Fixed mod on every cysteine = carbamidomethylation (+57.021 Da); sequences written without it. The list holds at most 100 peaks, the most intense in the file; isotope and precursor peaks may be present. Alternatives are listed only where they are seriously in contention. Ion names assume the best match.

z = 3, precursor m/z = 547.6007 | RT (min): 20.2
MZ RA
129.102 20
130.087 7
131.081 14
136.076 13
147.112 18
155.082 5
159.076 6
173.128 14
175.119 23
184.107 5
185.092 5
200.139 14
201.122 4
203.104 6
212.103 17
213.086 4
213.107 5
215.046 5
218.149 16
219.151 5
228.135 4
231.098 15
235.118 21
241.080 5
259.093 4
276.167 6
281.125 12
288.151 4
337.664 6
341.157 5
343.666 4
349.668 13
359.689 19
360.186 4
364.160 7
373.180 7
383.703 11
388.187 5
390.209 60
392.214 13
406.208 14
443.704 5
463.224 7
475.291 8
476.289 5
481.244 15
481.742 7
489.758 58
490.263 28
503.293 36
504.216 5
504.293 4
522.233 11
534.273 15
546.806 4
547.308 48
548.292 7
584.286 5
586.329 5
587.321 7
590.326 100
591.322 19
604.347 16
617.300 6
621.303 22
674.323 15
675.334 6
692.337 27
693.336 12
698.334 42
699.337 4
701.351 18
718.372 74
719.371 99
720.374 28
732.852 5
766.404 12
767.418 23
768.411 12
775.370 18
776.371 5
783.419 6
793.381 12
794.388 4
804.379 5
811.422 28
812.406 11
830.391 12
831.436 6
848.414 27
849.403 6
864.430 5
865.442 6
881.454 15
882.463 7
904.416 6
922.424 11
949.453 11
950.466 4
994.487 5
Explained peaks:
mz,ion
175.119,y1 +R
276.167,y2 +T
390.209,y3 +N
503.293,y4 +L
590.326,y5 +S
719.371,y6 +E
360.186,y6^2+
848.414,y7 +E
949.453,y8 +T
159.076,b2 +GT
522.233,b5 +PHE
621.303,b6 +V
692.337,b7 +A
793.381,b8 +T
922.424,b9 +E
373.180,y3-NH3
701.351,y6-H2O
830.391,y7-H2O
732.852,y13-H2O^2+
504.216,b5-H2O
674.323,b7-H2O
337.664,b7-H2O^2+
775.370,b8-H2O
388.187,b8-H2O^2+
904.416,b9-H2O
617.300,b12-H2O^2+
131.081,a2
228.135,a3
173.128,internal SL-CO
201.122,internal SL
203.104,internal TE-CO
213.086,internal TE-H2O
231.098,internal TE
235.118,internal PH
241.080,internal EE-H2O
259.093,internal EE
364.160,internal PHE
504.293,y4 M+1
693.336,b7 M+1
720.374,y6 M+1
776.371,b8-H2O M+1
794.388,b8 M+1
What it could be:
#1 GTPHEVATEESLNTR (secure, 99%)
PTMs: none | Molecular formula: C67H109N21O27 | Theoretical neutral mass: 1639.7802 Da | Mass error: +0.1 ppm | Explained intensity: 48% | Backbone bonds with an ion: 11 of 14 | Species: Frankia alni | Observed mass: 1639.780 Da | Order not shown by the fragments: G1-T2, P3-E5

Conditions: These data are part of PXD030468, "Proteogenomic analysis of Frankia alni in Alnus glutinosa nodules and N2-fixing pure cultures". The analysed material came from Frankia alni. Conditions of this sample: strain: ACN14a. Cleaved with trypsin. Data acquired on Q Exactive HF.